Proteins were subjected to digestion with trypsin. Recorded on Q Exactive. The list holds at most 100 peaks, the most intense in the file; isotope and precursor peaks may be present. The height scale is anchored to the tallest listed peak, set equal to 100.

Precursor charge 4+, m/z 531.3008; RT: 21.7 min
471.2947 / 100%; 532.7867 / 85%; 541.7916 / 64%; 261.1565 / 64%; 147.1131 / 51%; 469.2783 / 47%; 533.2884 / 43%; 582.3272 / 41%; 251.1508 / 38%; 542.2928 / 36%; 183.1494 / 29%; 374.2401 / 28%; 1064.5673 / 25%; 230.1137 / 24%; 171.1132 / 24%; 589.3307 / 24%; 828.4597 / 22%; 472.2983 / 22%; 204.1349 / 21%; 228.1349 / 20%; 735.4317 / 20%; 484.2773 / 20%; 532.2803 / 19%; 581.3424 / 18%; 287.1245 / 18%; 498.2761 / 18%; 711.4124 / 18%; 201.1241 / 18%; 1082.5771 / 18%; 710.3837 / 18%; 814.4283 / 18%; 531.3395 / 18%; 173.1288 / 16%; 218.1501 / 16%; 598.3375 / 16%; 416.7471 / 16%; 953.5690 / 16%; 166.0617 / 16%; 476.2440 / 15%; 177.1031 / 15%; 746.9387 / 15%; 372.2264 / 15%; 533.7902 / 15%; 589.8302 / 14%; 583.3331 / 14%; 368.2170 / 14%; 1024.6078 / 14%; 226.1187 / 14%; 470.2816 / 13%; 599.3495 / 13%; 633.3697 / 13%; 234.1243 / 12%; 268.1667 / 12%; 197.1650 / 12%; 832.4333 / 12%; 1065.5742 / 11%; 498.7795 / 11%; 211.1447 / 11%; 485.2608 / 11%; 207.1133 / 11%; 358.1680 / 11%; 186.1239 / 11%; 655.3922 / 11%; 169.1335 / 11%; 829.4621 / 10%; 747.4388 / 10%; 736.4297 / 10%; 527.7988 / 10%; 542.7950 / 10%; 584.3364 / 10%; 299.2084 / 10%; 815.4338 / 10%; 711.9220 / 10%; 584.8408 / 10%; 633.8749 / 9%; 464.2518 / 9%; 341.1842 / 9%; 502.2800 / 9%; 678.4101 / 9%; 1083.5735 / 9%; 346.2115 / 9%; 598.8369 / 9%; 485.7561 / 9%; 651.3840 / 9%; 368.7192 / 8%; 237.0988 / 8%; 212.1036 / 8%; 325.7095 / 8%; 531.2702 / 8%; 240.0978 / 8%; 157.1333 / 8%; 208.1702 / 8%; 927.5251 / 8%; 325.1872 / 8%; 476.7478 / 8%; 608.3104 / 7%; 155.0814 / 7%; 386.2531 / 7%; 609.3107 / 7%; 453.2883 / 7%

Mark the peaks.
y1 (147.1131); int GP (155.0814); int IG (171.1132); int SI-CO (173.1288); int PL-CO (183.1494); y2-H2O (186.1239); int SI (201.1241); y2 (204.1349); int PL (211.1447); int TQ-H2O (212.1036); int QP (226.1187); int LGG (228.1349); int TQ (230.1137); b2 (251.1508); y3 (261.1565); int IGP (268.1667); int PLGG (325.1872); b7(2+) (368.2170); b7(2+) iso1 (368.7192); y4 (374.2401); b8(2+) (416.7471); y5 (471.2947); y5 iso1 (472.2983); b9(2+) (498.2761); b9(2+) iso1 (498.7795); b10(2+) (541.7916); b10(2+) iso1 (542.2928); b10(2+) iso2 (542.7950); y6-NH3 (582.3272); y6-NH3 iso1 (583.3331); y6-NH3 iso2 (584.3364); b11-H2O(2+) (589.3307); b11-H2O(2+) iso1 (589.8302); b11(2+) (598.3375); b11(2+) iso1 (598.8369); y6 (599.3495); b6 (678.4101); y7-NH3 (710.3837); b7 (735.4317); b7 iso1 (736.4297); y8 (828.4597); y8 iso1 (829.4621); y9 (927.5251); b10-H2O (1064.5673); b10-H2O iso1 (1065.5742); b10 (1082.5771); b10 iso1 (1083.5735)

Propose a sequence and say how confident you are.
IHARSIGPYSLVTQQPLGGK [firm]

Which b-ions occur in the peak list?
b2, b6, b7, b8, b9, b10 and b11.

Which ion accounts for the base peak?
The ion at m/z 471.2947 is y5, corresponding to the last 5 residues (PLGGK), charge 1+.

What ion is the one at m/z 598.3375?
You are looking at b11(2+) at m/z 598.3375, which corresponds to the first 11 residues (IHARSIGPYSL), charge 2+.

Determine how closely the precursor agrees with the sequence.
theoretical_mz=531.2996; error=+2.2 ppm.